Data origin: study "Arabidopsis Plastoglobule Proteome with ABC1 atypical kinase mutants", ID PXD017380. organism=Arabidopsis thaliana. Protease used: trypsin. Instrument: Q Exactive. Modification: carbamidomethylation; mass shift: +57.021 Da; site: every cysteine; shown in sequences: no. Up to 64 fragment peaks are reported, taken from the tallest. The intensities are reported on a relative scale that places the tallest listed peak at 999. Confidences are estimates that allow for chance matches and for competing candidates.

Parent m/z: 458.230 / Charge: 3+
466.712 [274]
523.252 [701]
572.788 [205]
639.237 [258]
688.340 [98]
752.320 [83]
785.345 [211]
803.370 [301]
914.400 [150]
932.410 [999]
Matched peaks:
688.34,y6+
803.37,y7+ +S(fo)
932.41,y8+ +E
466.71,y8++
523.25,y9++ +I
572.79,y10++ +V
785.35,y7-H2O+
914.40,y8-H2O+
Possible sequences: {"DLVIES(fo)HDAAFK": "toss-up, 40%", "something else": "toss-up, 60%"}
Observed mass: 1371.668 Da